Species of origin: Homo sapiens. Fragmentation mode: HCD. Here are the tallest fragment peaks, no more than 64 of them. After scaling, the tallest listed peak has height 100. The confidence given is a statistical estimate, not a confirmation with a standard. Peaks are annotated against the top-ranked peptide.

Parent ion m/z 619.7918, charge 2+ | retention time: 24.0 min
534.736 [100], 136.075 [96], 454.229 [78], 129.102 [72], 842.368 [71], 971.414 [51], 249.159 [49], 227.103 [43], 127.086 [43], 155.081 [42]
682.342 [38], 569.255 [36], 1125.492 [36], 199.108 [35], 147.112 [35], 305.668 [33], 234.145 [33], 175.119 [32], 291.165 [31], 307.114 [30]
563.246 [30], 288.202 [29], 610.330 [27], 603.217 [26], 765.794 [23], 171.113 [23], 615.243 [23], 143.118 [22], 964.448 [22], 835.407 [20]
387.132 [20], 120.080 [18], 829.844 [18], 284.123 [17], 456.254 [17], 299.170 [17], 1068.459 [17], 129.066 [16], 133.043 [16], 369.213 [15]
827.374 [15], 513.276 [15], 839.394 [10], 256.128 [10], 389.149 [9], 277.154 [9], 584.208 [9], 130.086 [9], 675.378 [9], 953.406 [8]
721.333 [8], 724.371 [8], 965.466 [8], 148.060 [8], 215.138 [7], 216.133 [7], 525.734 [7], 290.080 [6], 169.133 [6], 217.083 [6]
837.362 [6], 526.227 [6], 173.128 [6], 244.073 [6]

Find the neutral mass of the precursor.
It is 1237.569 Da, since (m/z − 1.00728) × 2 gives that value.

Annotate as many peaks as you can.
147.112	y1 +K
234.145	y2 +S
291.165	y3 +G
454.229	y4 +Y
569.255	y5 +D
682.342	y6 +I
842.368	y7 +C[Carbamidomethyl]
971.414	y8 +E
1068.459	y9 +P
534.736	y9^2+
1125.492	y10 +G
563.246	y10^2+
171.113	b2 +IG
129.102	y1-H2O
130.086	y1-NH3
216.133	y2-H2O
953.406	y8-H2O
525.734	y9-H2O^2+
526.227	y9-NH3^2+
143.118	a2
127.086	GP-CO internal
155.081	GP internal
199.108	PE-CO internal
227.103	PE internal
284.123	GPE internal
290.080	EC[Carbamidomethyl] internal
387.132	PEC[Carbamidomethyl] internal
389.149	C[Carbamidomethyl]ID internal
615.243	PEC[Carbamidomethyl]ID internal
133.043	imm(C(cam))
136.075	imm(Y)

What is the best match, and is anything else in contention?
IGPEC[Carbamidomethyl]IDYGSK
Conf.: 99%

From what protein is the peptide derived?
Twisted gastrulation protein homolog 1 (TWSG1, Q9GZX9), residues 204 to 214.

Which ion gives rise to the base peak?
m/z 534.736 is labelled y9^2+, which refers to the last 9 residues (PECIDYGSK), charge 2+.

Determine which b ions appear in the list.
b2.

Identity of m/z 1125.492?
m/z 1125.492 represents y10, namely the last 10 residues (GPECIDYGSK), charge 1+.